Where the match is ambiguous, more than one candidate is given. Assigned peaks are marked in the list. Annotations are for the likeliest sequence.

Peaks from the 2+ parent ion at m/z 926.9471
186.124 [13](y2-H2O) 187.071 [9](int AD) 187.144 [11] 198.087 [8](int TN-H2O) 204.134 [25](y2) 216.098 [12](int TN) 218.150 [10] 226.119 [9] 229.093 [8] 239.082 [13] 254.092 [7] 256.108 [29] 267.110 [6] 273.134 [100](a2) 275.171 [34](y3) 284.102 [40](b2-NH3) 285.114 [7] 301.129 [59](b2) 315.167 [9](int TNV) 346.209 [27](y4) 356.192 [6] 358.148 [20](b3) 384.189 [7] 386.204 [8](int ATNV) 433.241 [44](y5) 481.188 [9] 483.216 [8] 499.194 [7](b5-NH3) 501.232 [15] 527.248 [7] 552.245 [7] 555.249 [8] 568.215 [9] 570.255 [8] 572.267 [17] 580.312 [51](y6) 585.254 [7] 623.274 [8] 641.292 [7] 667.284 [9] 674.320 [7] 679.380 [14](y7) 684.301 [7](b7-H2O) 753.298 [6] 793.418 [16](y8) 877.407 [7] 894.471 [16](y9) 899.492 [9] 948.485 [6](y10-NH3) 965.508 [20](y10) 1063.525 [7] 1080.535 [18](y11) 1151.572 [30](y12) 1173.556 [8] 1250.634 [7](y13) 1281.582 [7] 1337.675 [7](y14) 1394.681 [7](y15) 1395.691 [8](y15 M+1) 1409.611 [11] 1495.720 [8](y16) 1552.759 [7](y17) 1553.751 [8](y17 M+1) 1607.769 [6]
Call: NWGTGSVADATNVFSAAGK (confident)
PTMs: none | Formula: C80H121N23O28 | Bonds covered: 16 of 18 | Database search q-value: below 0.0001 | Protein match: RNA binding protein (LMXM_31_0750, E9B2J9) | Protein positions: 61-79 | Observed mass: 1851.880 Da | Residues the ladder does not order: N1-W2, G18-K19

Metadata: The sample was taken from Leishmania mexicana MHOM/GT/2001/U1103. Conditions of this sample: strain: MHOM/GT/2001/U1103 Cas9 T7; material: flagellar skeletons (axonemes) of promastigotes; genotype: parental (Cas9 T7); extract: detergent- and salt-insoluble flagellar skeleton fraction. The proteins underwent trypsin digestion. How were the spectra acquired? On Q Exactive, using HCD.